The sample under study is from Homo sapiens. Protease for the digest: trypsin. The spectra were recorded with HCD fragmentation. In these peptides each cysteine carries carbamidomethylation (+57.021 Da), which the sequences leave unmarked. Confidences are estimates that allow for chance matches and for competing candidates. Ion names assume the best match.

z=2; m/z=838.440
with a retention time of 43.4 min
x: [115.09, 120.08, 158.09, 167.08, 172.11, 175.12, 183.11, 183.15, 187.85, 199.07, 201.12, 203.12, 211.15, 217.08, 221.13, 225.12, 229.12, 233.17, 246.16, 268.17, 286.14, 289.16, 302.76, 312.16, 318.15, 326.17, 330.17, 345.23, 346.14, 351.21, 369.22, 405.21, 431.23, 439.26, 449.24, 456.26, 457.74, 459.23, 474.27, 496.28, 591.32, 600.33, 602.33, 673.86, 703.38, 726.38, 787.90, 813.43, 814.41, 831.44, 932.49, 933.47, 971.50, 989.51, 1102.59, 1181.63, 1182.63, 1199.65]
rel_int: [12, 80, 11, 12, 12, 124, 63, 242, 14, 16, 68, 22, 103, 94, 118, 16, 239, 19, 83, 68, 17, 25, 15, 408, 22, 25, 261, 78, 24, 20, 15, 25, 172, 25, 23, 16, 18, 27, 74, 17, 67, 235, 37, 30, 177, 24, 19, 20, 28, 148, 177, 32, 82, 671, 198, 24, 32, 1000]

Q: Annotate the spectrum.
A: 175.12 is y(1), 246.16 is y(2), 345.23 is y(3), 474.27 is y(4), 602.33 is y(5), 703.38 is y(6), 831.44 is y(7), 932.49 is y(8), 989.51 is y(9), 1102.59 is y(10), 1199.65 is y(11), 600.33 is y(11)++, 673.86 is y(12)++, 229.12 is b(2), 330.17 is b(3), 158.09 is y(1)-NH3, 456.26 is y(4)-H2O, 813.43 is y(7)-H2O, 814.41 is y(7)-NH3, 457.74 is y(8)-H2O++, 971.50 is y(9)-H2O, 1181.63 is y(11)-H2O, 1182.63 is y(11)-NH3, 591.32 is y(11)-H2O++, 312.16 is b(3)-H2O, 459.23 is b(4)-H2O, 201.12 is a(2), 183.15 is internal-PL-CO, 199.07 is internal-DT-H2O, 211.15 is internal-PL, 217.08 is internal-DT, 268.17 is internal-PLG, 369.22 is internal-PLGT, 120.08 is Imm-F

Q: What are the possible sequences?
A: LDTFPLGTQTQEVAR
Est. probability: 99%

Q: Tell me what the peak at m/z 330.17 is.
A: Peak at m/z 330.17, assigned b(3): the first 3 residues (LDT), charge 1+.

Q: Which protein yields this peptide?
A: Leucine-rich repeat-containing protein 36 (LRRC36, Q1X8D7), residues 226 to 240.

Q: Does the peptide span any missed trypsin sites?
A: None were missed.